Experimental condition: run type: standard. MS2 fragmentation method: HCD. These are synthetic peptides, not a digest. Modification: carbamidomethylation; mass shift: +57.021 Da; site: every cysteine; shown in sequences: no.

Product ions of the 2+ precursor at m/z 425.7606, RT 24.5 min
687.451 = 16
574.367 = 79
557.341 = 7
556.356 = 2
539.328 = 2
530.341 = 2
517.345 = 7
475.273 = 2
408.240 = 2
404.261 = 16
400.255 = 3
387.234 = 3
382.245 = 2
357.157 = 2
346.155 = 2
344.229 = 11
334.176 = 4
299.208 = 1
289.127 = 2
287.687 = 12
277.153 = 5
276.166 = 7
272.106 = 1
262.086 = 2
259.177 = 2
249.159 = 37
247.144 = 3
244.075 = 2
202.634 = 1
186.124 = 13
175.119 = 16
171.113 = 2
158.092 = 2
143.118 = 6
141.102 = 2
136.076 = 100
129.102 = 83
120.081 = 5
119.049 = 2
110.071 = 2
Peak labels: {"y1 +R": 175.119, "y2 +T": 276.166, "y3 +K": 404.261, "y4 +L": 517.345, "y4++": 259.177, "y5 +G": 574.367, "y5++": 287.687, "y6 +L": 687.451, "y6++": 344.229, "b2 +YL": 277.153, "b3 +G": 334.176, "y1-NH3": 158.092, "y3-NH3": 387.234, "y5-H2O": 556.356, "b5-H2O": 557.341, "a2": 249.159, "internal LG-CO": 143.118, "internal LG": 171.113, "internal GLK": 299.208, "internal GLKT": 400.255, "imm. Y": 136.076}
Top candidate: YLGLKTR
ID confidence: confident, 99%
Chemical formula: C39H67N11O10
Precursor error: -0.7 ppm